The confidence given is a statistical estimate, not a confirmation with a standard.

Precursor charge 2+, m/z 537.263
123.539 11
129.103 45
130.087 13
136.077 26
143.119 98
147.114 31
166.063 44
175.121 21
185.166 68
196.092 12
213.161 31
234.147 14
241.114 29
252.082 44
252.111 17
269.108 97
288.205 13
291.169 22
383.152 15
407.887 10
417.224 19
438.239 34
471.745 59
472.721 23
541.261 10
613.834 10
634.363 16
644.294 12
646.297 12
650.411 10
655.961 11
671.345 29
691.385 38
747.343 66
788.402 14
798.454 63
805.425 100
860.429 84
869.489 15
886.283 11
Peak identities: {"y1": 147.114, "y2": 234.147, "y3": 291.169, "y4": 438.239, "y6": 634.363, "y7": 691.385, "y8": 805.425, "y9^2+": 471.745, "b2": 269.108, "b3": 383.152, "y1-H2O": 129.103, "y1-NH3": 130.087, "y8-NH3": 788.402, "a2": 241.114}
Match: MHNGPVFGSK
Confidence: 0.99
Mods: none | Molecular formula: C47H72N14O13S | Theoretical neutral mass: 1072.5124 Da | Cleavages seen: 8 of 9 | Protein's organism: Trichoplusia ni | Observed mass: 1072.511 Da | Stretches of unproven order: P5-V6

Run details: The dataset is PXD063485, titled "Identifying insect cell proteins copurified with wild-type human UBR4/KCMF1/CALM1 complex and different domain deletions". In terms of species, the sample is from Trichoplusia ni. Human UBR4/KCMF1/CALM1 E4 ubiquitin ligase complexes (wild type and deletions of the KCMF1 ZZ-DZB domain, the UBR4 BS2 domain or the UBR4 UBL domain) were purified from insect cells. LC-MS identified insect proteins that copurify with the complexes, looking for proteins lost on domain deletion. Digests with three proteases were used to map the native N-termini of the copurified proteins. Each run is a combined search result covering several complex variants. Conditions of this sample: strain: High Five cells; material: purified recombinant human UBR4/KCMF1/CALM1 complex with copurified insect proteins; extract: HisTrap affinity and size-exclusion purification. The peptides come from proteins digested with trypsin. MS/MS on Orbitrap Exploris 480, fragmentation by HCD.